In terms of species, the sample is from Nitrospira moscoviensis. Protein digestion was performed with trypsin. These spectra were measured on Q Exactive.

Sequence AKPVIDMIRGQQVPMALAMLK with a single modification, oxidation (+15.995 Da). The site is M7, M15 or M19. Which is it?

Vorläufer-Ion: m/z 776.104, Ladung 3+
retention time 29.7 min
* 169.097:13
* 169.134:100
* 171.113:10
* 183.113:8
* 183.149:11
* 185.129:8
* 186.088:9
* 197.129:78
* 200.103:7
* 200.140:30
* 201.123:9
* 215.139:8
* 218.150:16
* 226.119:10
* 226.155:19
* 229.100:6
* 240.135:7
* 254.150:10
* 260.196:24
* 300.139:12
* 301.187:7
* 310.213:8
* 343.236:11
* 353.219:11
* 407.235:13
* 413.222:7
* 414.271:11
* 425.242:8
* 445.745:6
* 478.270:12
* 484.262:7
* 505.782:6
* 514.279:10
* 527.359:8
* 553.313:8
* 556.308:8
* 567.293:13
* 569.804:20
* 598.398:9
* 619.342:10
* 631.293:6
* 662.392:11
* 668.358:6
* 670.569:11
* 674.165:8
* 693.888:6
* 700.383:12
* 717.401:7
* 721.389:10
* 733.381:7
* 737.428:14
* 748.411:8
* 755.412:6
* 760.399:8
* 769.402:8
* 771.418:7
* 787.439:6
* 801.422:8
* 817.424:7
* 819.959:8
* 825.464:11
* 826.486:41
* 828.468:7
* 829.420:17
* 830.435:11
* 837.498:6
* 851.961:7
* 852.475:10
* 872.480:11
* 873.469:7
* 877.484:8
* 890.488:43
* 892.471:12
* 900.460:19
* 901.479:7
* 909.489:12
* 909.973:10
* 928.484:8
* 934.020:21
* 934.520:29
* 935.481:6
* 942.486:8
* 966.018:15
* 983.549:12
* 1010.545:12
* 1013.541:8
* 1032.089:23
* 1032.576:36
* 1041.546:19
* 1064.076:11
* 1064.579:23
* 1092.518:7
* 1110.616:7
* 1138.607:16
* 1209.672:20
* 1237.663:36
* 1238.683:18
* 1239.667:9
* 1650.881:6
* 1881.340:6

Modification site M19, peptide AKPVIDMIRGQQVPMALAM[+15.9949]LK. Take y3 at 407.235, y4 at 478.270 and y6 at 662.392: this evidence fits M19 and not M15. What is seen for y3 at 407.235, y8 at 890.488 and b11 at 1209.672 fits M19 and does not fit M7.

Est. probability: 99%
Annotation:
183.113  b2-NH3
200.140  b2
260.196  y2
300.139  internal PMA
310.213  internal PVI
343.236  y3-CH4SO
407.235  y3
413.222  internal PMAL
414.271  y4-CH4SO
425.242  internal PVID
445.745  y8²⁺
478.270  y4
484.262  internal PMALA
527.359  y5-CH4SO
631.293  internal PMALAM[+15.9949]
662.392  y6
721.389  y13-NH3²⁺
755.412  b7
819.959  y15-CH4SO²⁺
826.486  y8-CH4SO
851.961  y15²⁺
873.469  y8-NH3
890.488  y8
900.460  y16-H2O²⁺
909.489  y16²⁺
934.020  y17-CH4SO²⁺
934.520  y17-CH4SO²⁺ M+1
966.018  y17²⁺
1064.076  y19²⁺
1064.579  b10-NH3
1209.672  b11